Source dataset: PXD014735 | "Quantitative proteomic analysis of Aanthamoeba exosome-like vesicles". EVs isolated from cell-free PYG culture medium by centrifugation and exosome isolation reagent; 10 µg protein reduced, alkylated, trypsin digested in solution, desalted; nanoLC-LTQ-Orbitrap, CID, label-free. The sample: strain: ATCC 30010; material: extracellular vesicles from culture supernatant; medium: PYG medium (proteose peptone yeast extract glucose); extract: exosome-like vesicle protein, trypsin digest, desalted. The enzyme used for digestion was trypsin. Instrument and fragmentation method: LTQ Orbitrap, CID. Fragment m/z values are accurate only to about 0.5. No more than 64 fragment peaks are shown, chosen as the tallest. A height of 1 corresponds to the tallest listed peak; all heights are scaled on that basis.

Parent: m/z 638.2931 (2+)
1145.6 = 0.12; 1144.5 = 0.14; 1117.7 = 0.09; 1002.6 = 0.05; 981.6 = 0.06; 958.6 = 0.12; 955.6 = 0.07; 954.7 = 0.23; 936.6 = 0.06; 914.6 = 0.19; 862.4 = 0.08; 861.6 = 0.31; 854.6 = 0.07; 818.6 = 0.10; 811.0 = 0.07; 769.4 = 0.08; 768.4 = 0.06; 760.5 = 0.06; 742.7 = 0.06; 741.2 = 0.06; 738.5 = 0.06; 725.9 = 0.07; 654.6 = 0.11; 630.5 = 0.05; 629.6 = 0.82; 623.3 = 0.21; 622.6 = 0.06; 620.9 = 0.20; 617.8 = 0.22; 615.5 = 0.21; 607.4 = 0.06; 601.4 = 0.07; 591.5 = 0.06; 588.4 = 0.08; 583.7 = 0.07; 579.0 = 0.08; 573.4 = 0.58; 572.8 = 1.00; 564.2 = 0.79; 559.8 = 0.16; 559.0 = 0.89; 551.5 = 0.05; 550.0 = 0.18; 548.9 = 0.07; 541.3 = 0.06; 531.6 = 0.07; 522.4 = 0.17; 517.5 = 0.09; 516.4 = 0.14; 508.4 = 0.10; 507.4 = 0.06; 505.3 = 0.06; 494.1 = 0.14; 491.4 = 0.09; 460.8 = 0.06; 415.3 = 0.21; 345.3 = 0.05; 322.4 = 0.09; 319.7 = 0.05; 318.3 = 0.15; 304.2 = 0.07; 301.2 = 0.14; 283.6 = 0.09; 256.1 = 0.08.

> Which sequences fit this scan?
TGYWDHTPWL
ID confidence: very strong, 99%

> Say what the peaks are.
301.2: y2-NH3; 304.2: b3-H2O; 318.3: y2; 322.4: b3; 415.3: y3; 508.4: b4; 516.4: y4; 572.8: b9++; 579.0: y9-H2O++; 623.3: b5; 629.6: p-H2O++; 760.5: b6; 768.4: y6; 861.6: b7; 862.4: b7 iso1; 936.6: y7-H2O; 958.6: b8; 1117.7: y8; 1144.5: b9; 1145.6: b9 iso1